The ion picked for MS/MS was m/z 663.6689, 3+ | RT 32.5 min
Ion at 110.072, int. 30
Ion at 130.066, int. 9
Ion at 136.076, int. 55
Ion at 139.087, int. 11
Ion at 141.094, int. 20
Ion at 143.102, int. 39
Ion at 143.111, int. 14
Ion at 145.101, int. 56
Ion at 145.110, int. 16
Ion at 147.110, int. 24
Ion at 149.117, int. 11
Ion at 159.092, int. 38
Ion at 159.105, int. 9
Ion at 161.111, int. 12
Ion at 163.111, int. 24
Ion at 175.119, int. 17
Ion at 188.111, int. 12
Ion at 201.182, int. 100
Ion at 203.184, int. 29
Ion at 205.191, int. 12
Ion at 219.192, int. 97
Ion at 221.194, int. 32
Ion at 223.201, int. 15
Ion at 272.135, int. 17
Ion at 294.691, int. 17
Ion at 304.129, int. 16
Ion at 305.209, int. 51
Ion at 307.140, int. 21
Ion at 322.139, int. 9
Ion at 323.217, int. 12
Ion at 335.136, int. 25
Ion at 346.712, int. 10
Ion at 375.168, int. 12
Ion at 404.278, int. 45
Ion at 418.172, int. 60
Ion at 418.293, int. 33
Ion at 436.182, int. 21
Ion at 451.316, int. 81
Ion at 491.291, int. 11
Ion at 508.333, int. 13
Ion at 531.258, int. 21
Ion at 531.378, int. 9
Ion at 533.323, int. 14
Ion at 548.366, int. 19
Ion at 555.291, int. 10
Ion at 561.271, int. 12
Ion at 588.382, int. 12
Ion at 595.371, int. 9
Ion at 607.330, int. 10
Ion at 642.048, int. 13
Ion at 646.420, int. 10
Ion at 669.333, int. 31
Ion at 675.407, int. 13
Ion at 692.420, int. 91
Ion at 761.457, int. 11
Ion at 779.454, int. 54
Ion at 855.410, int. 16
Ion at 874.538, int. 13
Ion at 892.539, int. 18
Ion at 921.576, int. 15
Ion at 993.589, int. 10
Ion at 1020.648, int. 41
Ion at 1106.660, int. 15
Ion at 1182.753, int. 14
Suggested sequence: RDPSVNWIC(cam)DASHK(itraq8) (secure, 99%)
Calculated mass: 1987.9841 Da
Precursor mass error: +0.4 ppm
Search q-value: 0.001
Organism: Penaeus vannamei
Observed mass: 1987.985 Da
Stretches of unproven order: R1-D2, P3-V5, I8-A11
Peak labels: 451.32 is y_1, 588.38 is y_2, 294.69 is y_2^2+, 675.41 is y_3, 272.14 is b_2, 555.29 is b_5, 669.33 is b_6, 855.41 is b_7, 110.07 is immonium H, 159.09 is immonium W

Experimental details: Sample from Penaeus vannamei. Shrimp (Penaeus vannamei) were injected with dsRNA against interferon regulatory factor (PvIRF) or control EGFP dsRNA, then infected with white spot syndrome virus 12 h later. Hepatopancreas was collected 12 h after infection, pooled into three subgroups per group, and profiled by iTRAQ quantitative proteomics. The sample: material: hepatopancreas; treatment: white spot syndrome virus infection; time: 12 h post infection. The enzyme used for digestion was trypsin. The instrument used was Q Exactive HF.